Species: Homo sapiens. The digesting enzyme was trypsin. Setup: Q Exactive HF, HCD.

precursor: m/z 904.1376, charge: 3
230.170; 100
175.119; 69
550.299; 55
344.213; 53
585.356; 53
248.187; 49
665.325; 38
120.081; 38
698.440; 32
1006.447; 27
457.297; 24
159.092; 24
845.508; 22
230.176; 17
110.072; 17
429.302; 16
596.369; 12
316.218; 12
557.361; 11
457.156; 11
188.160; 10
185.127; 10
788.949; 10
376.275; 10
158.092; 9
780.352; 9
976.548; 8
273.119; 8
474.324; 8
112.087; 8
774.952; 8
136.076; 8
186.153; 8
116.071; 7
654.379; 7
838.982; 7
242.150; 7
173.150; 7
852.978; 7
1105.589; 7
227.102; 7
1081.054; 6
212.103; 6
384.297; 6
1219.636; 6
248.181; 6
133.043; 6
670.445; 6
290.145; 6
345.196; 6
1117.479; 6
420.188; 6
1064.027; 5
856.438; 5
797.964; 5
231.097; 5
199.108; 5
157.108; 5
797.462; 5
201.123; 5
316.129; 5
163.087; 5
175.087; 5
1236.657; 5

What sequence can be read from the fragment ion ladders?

Given a precursor m/z of 904.1376 and a charge of 3+, the neutral mass equals 2709.391 Da.

y series, reading in from the C-terminus, initial value water plus a proton (19.018):
y1 175.119: +156.101 = R
y2 290.145: +115.026 = D
y4 550.299: +260.154 = perhaps F + L/I (order unknown)
y5 665.325: +115.026 = D
y6 780.352: +115.027 = D
y8 1006.447: +226.095 = perhaps E + P (order unknown)
Remaining mass between the last y ion and MH+: 1703.95 = a gap, not read here

Starting from a proton (1.007), the b series reads from the N-terminus:
b1 344.213: +343.206 = N with the terminal +229.16
b2 457.297: +113.084 = L/I
b3 585.356: +128.059 = Q
b4 698.440: +113.084 = L/I
b5 845.508: +147.068 = F
b6 976.548: +131.040 = M
b7 1105.589: +129.041 = E
b8 1219.636: +114.047 = N

The complement of y 1006.447 lies 485.32 from b 1219.636: perhaps K(+229.16) + Q (order unknown)

So far the sequence reads [TMT6plex]-NLQLFMEN[485.32 Da][226.095 Da]DD[260.154 Da]DR, with masses in place of the unread parts. Read L as L or I.

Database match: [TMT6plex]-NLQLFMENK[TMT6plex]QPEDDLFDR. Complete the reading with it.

Gap 485.32 -> K[TMT6plex]Q (485.316)
Gap 226.095 -> PE (226.095)
Gap 260.154 -> LF (260.152)
The peptide's calculated mass is 2709.384 Da.

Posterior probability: 0.99
Assigned peaks: immonium R-NH3 = 112.087 | immonium F = 120.081 | y1-H2O = 157.108 | y1-NH3 = 158.092 | y1 = 175.119 | int PE-CO = 199.108 | int PE = 227.102 | tag ion = 230.170 | int LQ = 242.150 | y2-NH3 = 273.119 | y2 = 290.145 | a1 = 316.218 | b1 = 344.213 | y3-NH3 = 420.188 | a2 = 429.302 | int PEDD = 457.156 | b2 = 457.297 | y4 = 550.299 | a3 = 557.361 | b3 = 585.356 | y5 = 665.325 | a4 = 670.445 | b4 = 698.440 | y6 = 780.352 | b9²⁺ = 788.949 | b5 = 845.508 | b10²⁺ = 852.978 | b6 = 976.548 | y8 = 1006.447 | b14²⁺ = 1081.054 | b7 = 1105.589 | y9-NH3 = 1117.479 | b8 = 1219.636